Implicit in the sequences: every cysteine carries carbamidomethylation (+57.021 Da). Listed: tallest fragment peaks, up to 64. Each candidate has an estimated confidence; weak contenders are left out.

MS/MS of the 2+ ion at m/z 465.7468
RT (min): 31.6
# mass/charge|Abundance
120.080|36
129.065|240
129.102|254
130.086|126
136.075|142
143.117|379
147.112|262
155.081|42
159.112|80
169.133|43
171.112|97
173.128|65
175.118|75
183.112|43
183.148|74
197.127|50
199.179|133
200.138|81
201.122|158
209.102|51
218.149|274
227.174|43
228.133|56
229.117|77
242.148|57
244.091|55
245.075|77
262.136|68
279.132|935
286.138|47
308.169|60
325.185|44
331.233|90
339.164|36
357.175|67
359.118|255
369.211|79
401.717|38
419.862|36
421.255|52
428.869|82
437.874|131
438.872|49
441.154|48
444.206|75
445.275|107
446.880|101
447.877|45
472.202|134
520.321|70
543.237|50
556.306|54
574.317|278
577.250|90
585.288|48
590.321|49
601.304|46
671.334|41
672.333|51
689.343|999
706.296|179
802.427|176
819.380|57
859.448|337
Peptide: AGLDENIAK (prob. 99%)
Molecular formula: C39H67N11O15
Calculated monoisotopic mass: 929.4818 Da
Backbone bonds with an ion: 8 of 8
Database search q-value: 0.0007
Observed mass: 929.479 Da
Cleavage: one end was not made by the enzyme
Peak annotations:
  147.112 y1+
  218.149 y2+
  331.233 y3+
  445.275 y4+
  574.317 y5+
  689.343 y6+
  802.427 y7+
  401.717 y7++
  859.448 y8+
  129.065 b2+
  242.148 b3+
  357.175 b4+
  129.102 y1-H2O+
  130.086 y1-NH3+
  200.138 y2-H2O+
  201.122 y2-NH3+
  556.306 y5-H2O+
  671.334 y6-H2O+
  339.164 b4-H2O+
  143.117 int GL-CO
  171.112 int GL
  228.133 int NI
  229.117 int LD
  244.091 int EN
  245.075 int DE
  286.138 int GLD
  359.118 int DEN
  472.202 int LDEN

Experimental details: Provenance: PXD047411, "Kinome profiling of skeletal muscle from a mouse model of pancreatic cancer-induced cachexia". organism=Mus musculus. Sample conditions: strain: C57BL/6J; material: quadriceps muscle; extract: multiplexed kinase inhibitor bead enrichment. Digestion protease: trypsin. Instrument: Q Exactive HF; fragmentation: HCD.